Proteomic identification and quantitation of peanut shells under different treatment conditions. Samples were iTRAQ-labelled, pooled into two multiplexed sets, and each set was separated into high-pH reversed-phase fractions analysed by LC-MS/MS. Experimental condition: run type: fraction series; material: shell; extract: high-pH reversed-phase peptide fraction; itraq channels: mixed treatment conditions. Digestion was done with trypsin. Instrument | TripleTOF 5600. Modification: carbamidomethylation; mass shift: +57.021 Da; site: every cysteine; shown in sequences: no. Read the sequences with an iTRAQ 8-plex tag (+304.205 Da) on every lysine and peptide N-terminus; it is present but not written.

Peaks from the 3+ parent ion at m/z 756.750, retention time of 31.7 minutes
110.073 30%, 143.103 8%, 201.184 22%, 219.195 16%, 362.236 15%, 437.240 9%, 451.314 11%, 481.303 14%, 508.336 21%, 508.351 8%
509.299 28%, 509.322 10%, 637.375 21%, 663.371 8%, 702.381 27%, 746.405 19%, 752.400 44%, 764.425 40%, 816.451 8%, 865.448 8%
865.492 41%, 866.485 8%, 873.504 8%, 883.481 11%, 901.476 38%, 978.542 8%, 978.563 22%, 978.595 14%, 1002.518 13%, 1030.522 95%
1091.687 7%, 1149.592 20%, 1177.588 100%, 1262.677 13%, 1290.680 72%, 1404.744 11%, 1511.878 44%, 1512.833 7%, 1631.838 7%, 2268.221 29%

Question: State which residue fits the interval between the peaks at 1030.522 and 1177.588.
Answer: That is a gap of 147.066, so it matches phenylalanine (F) (residue mass 147.068).

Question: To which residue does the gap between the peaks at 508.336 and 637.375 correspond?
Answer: Gap 129.039: glutamate (E), residue mass 129.043.

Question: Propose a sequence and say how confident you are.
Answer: GFPGTHEFLLLDEGK [99%]

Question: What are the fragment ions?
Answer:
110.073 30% imm(H), 143.103 8% n/a, 201.184 22% n/a, 219.195 16% n/a, 362.236 15% b(1), 437.240 9% n/a, 451.314 11% y(1), 481.303 14% a(2), 508.336 21% y(2), 508.351 8% n/a
509.299 28% b(2), 509.322 10% n/a, 637.375 21% y(3), 663.371 8% b(4), 702.381 27% b(10)²⁺, 746.405 19% b(5)-H2O, 752.400 44% y(4), 764.425 40% b(5), 816.451 8% b(12)²⁺, 865.448 8% n/a
865.492 41% y(5), 866.485 8% n/a, 873.504 8% n/a, 883.481 11% b(6)-H2O, 901.476 38% b(6), 978.542 8% n/a, 978.563 22% y(6), 978.595 14% n/a, 1002.518 13% a(7), 1030.522 95% b(7)
1091.687 7% n/a, 1149.592 20% a(8), 1177.588 100% b(8), 1262.677 13% a(9), 1290.680 72% b(9), 1404.744 11% n/a, 1511.878 44% n/a, 1512.833 7% n/a, 1631.838 7% b(12), 2268.221 29% prec

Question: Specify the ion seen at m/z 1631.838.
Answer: The peak at m/z 1631.838 belongs to b(12), i.e. the first 12 residues (GFPGTHEFLLLD), charge 1+.

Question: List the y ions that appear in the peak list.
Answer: y1, y2, y3, y4, y5 and y6.

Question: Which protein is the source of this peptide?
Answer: Sedoheptulose-1,7-bisphosphatase, chloroplastic (Ahy_A07g032659, A0A445C7I8), residues 297 to 311 (shared; other genes: 1).

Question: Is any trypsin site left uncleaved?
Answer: Zero missed sites.